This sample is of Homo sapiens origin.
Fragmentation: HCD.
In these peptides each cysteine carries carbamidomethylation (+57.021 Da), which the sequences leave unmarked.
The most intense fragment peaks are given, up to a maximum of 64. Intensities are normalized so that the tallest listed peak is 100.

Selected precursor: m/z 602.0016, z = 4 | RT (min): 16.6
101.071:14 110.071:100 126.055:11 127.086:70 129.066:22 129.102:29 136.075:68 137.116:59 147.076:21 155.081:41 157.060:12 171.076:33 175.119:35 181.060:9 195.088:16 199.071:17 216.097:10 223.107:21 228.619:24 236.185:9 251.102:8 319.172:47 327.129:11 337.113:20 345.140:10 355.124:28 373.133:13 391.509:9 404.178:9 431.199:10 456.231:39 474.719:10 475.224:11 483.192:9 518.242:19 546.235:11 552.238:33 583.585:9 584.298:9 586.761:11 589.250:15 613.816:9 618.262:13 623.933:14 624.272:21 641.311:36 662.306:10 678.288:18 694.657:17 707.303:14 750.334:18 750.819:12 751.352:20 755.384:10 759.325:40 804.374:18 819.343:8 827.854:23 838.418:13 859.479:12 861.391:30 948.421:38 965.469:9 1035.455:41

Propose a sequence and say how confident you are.
[-17.0265]-QSSSYSQHGSGSGHSSGYGQHGSR
Confidence: 99%

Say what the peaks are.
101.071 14 Imm-Q
110.071 100 Imm-H
126.055 11 ?
127.086 70 ?
129.066 22 ?
129.102 29 ?
136.075 68 Imm-Y
137.116 59 ?
147.076 21 ?
155.081 41 ?
157.060 12 ?
171.076 33 a2
175.119 35 y1
181.060 9 b2-18
195.088 16 int. HG
199.071 17 b2
216.097 10 int. SQ
223.107 21 int. SY-28
228.619 24 y4^2+
236.185 9 ?
251.102 8 int. SY
319.172 47 y3
327.129 11 ?
337.113 20 ?
345.140 10 a4
355.124 28 b4-18
373.133 13 b4
391.509 9 y11^3+
404.178 9 ?
431.199 10 y8^2+
456.231 39 y4
474.719 10 y9^2+
475.224 11 y9^2+ isotope
483.192 9 ?
518.242 19 ?
546.235 11 ?
552.238 33 y17^3+
583.585 9 ?
584.298 9 ?
586.761 11 y11^2+
589.250 15 ?
613.816 9 ?
618.262 13 ?
623.933 14 y19^3+
624.272 21 y19^3+ isotope
641.311 36 y6
662.306 10 ?
678.288 18 y20^3+
694.657 17 ?
707.303 14 y21^3+
750.334 18 ?
750.819 12 y16-17^2+
751.352 20 ?
755.384 10 ?
759.325 40 y16^2+
804.374 18 y7
819.343 8 y17-17^2+
827.854 23 y17^2+
838.418 13 ?
859.479 12 ?
861.391 30 y8
948.421 38 y9
965.469 9 ?
1035.455 41 y10

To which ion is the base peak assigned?
At m/z 110.071: Imm-H, corresponding to the immonium ion of histidine.

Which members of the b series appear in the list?
b2 and b4.